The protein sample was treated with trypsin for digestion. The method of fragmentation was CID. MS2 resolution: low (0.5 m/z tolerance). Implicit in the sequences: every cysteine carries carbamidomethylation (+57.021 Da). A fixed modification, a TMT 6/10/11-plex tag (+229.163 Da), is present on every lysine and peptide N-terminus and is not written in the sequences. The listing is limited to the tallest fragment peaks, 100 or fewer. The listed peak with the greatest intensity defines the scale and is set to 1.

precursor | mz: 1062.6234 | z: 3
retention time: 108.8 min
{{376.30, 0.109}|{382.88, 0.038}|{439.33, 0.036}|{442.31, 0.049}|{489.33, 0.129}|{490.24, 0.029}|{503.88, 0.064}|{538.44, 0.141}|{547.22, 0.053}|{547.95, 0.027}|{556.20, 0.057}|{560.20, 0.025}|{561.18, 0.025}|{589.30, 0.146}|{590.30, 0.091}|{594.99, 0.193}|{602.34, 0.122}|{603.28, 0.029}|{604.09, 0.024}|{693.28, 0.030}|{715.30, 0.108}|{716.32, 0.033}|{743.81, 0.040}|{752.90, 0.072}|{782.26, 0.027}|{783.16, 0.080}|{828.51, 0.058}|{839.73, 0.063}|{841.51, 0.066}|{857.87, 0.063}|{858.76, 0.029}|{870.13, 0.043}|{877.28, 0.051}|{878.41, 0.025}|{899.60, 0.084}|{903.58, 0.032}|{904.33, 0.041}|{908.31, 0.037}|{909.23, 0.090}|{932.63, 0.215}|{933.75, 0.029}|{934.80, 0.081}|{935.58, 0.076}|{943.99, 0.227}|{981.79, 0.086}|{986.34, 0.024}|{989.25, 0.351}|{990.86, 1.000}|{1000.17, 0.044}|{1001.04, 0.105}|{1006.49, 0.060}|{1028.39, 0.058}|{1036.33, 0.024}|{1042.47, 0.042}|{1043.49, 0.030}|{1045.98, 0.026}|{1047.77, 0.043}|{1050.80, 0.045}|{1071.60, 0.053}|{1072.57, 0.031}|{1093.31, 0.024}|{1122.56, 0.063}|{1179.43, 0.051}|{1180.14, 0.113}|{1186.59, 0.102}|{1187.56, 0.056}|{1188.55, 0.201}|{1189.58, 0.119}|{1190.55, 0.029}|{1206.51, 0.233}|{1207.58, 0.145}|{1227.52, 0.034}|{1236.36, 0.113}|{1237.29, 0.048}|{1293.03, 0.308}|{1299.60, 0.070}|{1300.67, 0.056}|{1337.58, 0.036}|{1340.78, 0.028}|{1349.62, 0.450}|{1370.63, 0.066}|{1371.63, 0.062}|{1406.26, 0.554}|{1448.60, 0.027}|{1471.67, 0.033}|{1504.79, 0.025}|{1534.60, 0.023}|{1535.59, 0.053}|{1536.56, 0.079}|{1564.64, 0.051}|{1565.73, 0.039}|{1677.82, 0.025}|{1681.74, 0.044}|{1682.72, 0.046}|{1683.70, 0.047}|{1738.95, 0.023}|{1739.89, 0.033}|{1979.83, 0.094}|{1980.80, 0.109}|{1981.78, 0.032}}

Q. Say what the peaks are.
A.
376.30	y1 +K
489.33	y2 +L
602.34	y3 +L
715.30	y4 +L
828.51	y5 +L
1071.60	y7 +QD
1186.59	y8 +D
1299.60	y9 +L
1370.63	y10 +A
1471.67	y11 +T
841.51	y13++ +PL
1738.95	y14 +G
870.13	y14++
1979.83	y17 +PGS
990.86	y17++
556.20	b3 +NLV
693.28	b4 +H
1006.49	b7 +AIE
503.88	b7++
547.22	b8++ +S
1206.51	b9 +L
1504.79	b13
752.90	b13++
857.87	b15++ +PL
908.31	b16++ +T
943.99	b17++ +A
1001.04	b18++ +L
1179.43	b21++ +DQD
1236.36	b22++ +L
1293.03	b23++ +L
1349.62	b24++ +L
1406.26	b25++ +L
1188.55	b9-H2O
594.99	b9-H2O++
899.60	b16-H2O++
934.80	b17-H2O++
538.44	b8-H2O++ or b3-H2O
981.79	y17-H2O++ or y17-NH3++
490.24	y2 iso1
603.28	y3 iso1
716.32	y4 iso1
1072.57	y7 iso1
1187.56	y8 iso1
1207.58	b9 iso1
1300.67	y9 iso1
1371.63	y10 iso1
1980.80	y17 iso1

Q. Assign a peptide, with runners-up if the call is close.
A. NLVHAIESLPGSGPLTALDQDLLLLK
Match confidence: very high

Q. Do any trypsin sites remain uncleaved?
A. It has none.

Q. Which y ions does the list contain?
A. y1, y2, y3, y4, y5, y7, y8, y9, y10, y11, y13, y14 and y17.

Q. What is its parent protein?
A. Oxysterol-binding protein-related protein 10 (Osbpl10, S4R1M9), residues 256 to 281.